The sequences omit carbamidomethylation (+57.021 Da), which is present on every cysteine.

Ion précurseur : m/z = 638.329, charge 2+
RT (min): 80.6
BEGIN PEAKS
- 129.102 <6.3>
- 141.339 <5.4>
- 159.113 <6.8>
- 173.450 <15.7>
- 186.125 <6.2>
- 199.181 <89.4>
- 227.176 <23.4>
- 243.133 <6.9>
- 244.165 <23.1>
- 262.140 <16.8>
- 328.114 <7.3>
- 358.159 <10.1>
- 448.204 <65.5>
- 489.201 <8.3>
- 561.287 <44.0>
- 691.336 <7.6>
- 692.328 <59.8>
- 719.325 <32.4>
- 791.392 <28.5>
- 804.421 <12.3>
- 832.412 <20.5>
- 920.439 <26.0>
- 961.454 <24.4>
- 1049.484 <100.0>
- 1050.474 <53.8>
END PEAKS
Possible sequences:
  LIEEVMIGEDK [0.99]
Modified residues: none
Molecular formula: C55H94N12O20S
Calculated mass: 1274.6428 Da
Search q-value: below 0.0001
From protein: T-complex protein 1 subunit beta (CCT2, P78371)
Protein's organism: Homo sapiens
Observed mass: 1274.643 Da
Stretches of unproven order: G8-E9, D10-K11
Fragment assignments: y1-H2O 129.102, a2 199.181, b2 227.176, IE internal 243.133, y2 262.140, EEV internal 358.159, y4 448.204, EEVM internal 489.201, y5 561.287, y6 692.328, y7 791.392, y8 920.439, y9 1049.484

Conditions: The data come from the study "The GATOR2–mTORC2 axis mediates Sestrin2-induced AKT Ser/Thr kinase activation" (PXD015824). Biological source: Homo sapiens. The sample: strain: HepG2; material: cell lysate; extract: anti-Flag pull-down; time: 24 h after adenovirus. Protease for the digest: trypsin. Setup: Orbitrap Fusion, HCD.